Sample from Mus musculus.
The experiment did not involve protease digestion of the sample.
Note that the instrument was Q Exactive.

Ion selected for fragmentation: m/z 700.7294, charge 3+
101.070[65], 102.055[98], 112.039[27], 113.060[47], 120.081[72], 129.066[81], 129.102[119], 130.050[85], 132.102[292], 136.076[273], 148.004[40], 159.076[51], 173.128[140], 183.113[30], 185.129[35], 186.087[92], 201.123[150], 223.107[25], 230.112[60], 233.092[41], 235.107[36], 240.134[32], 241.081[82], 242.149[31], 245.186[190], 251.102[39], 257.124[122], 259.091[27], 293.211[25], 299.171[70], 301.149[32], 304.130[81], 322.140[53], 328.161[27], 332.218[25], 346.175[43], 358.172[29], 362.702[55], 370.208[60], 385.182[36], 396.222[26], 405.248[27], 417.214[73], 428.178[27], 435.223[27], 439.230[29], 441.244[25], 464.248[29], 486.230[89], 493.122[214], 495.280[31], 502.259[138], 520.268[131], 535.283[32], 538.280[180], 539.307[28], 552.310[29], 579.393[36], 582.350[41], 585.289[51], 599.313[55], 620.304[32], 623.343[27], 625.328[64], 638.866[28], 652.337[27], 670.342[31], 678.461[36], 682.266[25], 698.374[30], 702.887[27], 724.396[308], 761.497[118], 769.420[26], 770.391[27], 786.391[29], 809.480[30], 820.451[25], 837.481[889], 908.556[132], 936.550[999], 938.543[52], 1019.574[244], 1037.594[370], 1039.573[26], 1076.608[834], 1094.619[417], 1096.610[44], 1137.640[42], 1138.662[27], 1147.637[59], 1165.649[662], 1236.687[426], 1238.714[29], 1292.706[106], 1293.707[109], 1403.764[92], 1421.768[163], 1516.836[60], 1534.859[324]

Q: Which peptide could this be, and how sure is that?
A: [Acetyl]-SEPIRVLVTGAAGQIAYSLL
Posterior probability: 99%

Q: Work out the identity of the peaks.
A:
mz,ion
101.07,immonium Q
102.06,a1
129.07,int GA
130.05,b1
132.10,y1
136.08,immonium Y
159.08,int TG
173.13,int VT-CO
183.11,int VT-H2O
185.13,int IA
186.09,int GQ
201.12,int VT
223.11,int YS-CO
230.11,int TGA
233.09,int YS-H2O
235.11,int AY
241.08,b2-H2O
242.15,int QI
245.19,y2
251.10,int YS
257.12,int AGQ
259.09,b2
299.17,int GQI
301.15,int TGAA
304.13,int AYS-H2O
322.14,int AYS
328.16,int AAGQ
332.22,y3
362.70,b6(2+)
370.21,int AGQI
435.22,int IAYS
495.28,y4
579.39,int PIRVL
582.35,y17(3+)
625.33,b5
678.46,int PIRVLV
724.40,b6
809.48,a7
820.45,b7-NH3
837.48,b7
908.56,a8
936.55,b8
1019.57,b9-H2O
1037.59,b9
1076.61,b10-H2O
1094.62,b10
1147.64,b11-H2O
1165.65,b11
1236.69,b12
1293.71,b13
1403.76,b14-H2O
1421.77,b14
1516.84,b15-H2O
1534.86,b15